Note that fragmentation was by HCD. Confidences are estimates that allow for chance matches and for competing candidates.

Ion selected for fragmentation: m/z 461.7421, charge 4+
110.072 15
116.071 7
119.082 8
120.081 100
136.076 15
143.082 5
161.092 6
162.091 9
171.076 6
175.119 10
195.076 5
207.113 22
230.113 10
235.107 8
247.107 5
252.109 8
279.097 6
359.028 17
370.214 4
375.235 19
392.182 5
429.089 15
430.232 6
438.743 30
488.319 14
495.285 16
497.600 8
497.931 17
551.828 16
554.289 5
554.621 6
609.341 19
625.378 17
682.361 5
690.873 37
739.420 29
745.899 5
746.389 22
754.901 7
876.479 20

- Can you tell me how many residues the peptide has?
  The peptide is 15 residues long.

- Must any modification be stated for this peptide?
  No, nothing to report.

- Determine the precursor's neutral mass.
  A neutral mass of 1842.939 Da follows from (m/z − 1.00728) × 4.

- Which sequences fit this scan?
  FSTQYDLLHNHLTVR - very high, 99%

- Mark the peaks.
  imm F at 120.081 | y11++ at 690.873 | y7++ at 438.743 | y6 at 739.420 | y12-NH3++ at 746.389 | a2 at 207.113 | y7 at 876.479 | y10++ at 609.341 | y3 at 375.235 | y5 at 625.378 | y9++ at 551.828 | y8++ at 495.285 | imm H at 110.072 | imm Y at 136.076 | y4 at 488.319 | int TQ at 230.113 | y1 at 175.119 | int HN at 252.109 | b2 at 235.107 | y12++ at 754.901 | y7-NH3++ at 430.232 | int YD at 279.097 | int YDL at 392.182 | y11-NH3++ at 682.361 | y12-H2O++ at 745.899 | y6++ at 370.214

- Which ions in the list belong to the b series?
  b2.

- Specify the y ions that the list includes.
  y1, y3, y4, y5, y6, y7, y8, y9, y10, y11 and y12.